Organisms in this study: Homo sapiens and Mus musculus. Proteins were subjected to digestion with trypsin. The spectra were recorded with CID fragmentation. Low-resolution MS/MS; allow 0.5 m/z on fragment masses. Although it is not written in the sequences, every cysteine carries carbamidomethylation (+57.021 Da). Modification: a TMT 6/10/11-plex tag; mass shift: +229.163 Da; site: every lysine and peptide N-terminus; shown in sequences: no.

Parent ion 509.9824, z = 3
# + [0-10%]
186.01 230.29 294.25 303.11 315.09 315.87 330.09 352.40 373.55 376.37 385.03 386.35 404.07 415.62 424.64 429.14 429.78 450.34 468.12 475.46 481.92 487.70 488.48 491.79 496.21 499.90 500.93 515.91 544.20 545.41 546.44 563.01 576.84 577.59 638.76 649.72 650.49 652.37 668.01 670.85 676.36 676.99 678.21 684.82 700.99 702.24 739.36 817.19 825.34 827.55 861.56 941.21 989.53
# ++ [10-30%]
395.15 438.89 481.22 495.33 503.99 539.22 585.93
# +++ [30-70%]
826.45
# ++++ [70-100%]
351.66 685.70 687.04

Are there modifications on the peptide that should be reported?
None to report.

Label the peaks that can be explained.
351.66  b2^2
826.45  y5
503.99  p-H2O^3
495.33  b5^2
438.89  b4^2
539.22  y2
395.15  b3^2
652.37  y3
576.84  b6^2
376.37  y1
702.24  b2
739.36  y4
827.55  y5 M+1
429.78  b4-H2O^2
294.25  b1^2

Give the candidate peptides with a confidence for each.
{"KDSSLYK": "confident, 99%"}

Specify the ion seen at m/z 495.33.
m/z 495.33 is assigned as b5^2, that is, the first 5 residues (KDSSL), charge 2+.

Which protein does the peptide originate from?
Probable E3 ubiquitin-protein ligase HECTD4 (HECTD4, Q9Y4D8, Homo sapiens), residues 2606 to 2612; the same sequence is also encoded elsewhere (other genes: 1).

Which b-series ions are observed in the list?
b1, b2, b3, b4, b5 and b6.

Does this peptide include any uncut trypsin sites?
No cut occurred after K1, so the count is 1.